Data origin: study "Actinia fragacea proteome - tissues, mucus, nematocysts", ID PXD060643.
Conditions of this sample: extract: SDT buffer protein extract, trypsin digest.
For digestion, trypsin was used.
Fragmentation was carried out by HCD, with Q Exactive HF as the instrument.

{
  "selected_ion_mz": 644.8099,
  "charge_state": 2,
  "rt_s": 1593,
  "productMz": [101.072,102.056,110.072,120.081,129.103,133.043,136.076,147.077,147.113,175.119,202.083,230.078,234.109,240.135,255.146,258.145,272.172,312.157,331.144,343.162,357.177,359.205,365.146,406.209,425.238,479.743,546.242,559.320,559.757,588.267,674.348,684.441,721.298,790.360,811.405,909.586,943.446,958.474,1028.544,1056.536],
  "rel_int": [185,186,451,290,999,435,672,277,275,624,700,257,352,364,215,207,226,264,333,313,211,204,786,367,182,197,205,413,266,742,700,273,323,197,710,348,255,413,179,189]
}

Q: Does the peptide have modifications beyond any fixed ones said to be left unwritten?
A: Yes: carbamidomethylation on C3.

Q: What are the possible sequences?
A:
- IGC[+57.0215]FHDSLSPR, probability 0.99

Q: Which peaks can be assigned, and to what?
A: y10^2 (588.267) | y7 (811.405) | y6 (674.348) | y1 (175.119) | imm H (110.072) | imm C(cam) (133.043) | y8 (958.474) | y5 (559.320) | y7^2 (406.209) | b3 (331.144) | imm F (120.081) | y9^2 (559.757) | y2 (272.172) | y2-17 (255.146) | y3 (359.205) | y8^2 (479.743)

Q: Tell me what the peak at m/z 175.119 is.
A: The peak at m/z 175.119 belongs to y1, i.e. the last residue (R), charge 1+.